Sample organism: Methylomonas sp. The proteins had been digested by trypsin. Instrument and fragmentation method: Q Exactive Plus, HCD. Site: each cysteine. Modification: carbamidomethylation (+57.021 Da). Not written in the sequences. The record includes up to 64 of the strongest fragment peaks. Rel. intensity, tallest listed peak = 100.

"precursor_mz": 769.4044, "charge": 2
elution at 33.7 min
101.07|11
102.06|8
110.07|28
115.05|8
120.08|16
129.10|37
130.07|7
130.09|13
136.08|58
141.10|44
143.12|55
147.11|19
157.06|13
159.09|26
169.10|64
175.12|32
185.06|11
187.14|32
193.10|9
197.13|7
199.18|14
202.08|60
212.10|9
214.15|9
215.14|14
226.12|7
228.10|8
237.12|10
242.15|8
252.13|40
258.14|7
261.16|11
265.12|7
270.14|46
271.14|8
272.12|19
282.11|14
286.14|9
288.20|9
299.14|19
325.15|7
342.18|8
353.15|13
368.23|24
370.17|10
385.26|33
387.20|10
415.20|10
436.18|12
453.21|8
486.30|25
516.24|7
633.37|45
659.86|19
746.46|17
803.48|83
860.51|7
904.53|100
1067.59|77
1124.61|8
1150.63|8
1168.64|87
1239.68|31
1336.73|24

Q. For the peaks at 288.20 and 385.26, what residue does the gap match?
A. Gap: 97.06 | Match: proline (P) | Residue mass: 97.05

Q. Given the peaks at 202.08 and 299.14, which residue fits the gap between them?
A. Measured gap 97.06 versus residue mass 97.05: a match to proline (P).

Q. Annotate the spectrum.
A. y1 +R 175.12, y2 +I 288.20, y3 +P 385.26, y4 +T 486.30, y5 +F 633.37, y6 +I 746.46, y7 +G 803.48, y8 +T 904.53, y9 +Y 1067.59, y10 +T 1168.64, y11 +A 1239.68, y12 +P 1336.73, b2 +SN 202.08, b3 +P 299.14, b4 +A 370.17, y3-NH3 368.23, y10-H2O 1150.63, y12-H2O++ 659.86, b2-NH3 185.06, b3-NH3 282.11, b4-NH3 353.15, b5-H2O 453.21, a3 271.14, a4 342.18, int(PA-CO) 141.10, int(PA) 169.10, int(NP) 212.10, int(TY-CO) 237.12, int(PAT-H2O) 252.13, int(TY) 265.12, int(PAT) 270.14, immonium F 120.08, immonium Y 136.08

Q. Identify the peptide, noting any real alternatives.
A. SNPATYTGIFTPIR (99%)

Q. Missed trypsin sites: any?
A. There are none.

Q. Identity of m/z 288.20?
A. You are looking at y2 at m/z 288.20, which corresponds to the last 2 residues (IR), charge 1+.

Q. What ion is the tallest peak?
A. m/z 904.53, ion y8, the last 8 residues (TGIFTPIR), charge 1+.

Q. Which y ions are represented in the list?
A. y1, y2, y3, y4, y5, y6, y7, y8, y9, y10, y11 and y12.